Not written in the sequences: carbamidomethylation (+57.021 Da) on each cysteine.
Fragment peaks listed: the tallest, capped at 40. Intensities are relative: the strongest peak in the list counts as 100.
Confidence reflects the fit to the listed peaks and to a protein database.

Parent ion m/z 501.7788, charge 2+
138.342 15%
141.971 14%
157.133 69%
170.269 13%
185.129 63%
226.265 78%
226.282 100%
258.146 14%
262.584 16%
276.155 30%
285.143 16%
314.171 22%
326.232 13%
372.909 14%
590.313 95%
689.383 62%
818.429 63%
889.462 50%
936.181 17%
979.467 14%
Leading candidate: LAEVGGSIEK
ID confidence: confident
Also possible: none
PTMs: none; Precursor error: +3.7 ppm; Matched intensity: 60%; Bond coverage: 5 of 9; Protein match: CBM20 domain-containing protein (CHLRE_17g719900v5, A0A2K3CQ83); Organism: Chlamydomonas reinhardtii; Observed mass: 1001.543 Da
Peaks accounted for: [(276.155, "y(2)"), (590.313, "y(6)"), (689.383, "y(7)"), (818.429, "y(8)"), (889.462, "y(9)"), (185.129, "b(2)"), (314.171, "b(3)"), (258.146, "y(2)-H2O"), (157.133, "a(2)")]

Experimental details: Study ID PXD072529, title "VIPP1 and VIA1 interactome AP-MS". Species listed for the study: Synechocystis sp. PCC 6803 and Chlamydomonas reinhardtii. Digitonin lysis, anti-VIPP1 (Protein A Dynabeads) or anti-FLAG M2 immunoprecipitation, SDS-PAGE, in-gel reduction, alkylation and trypsin digestion; nano-LC C18 with Orbitrap Exploris 480 FAIMS DDA or Orbitrap Astral DIA. Recorded for this sample: extract: co-immunoprecipitation eluate, in-gel trypsin digest. The digestion used trypsin. The data were collected using HCD fragmentation.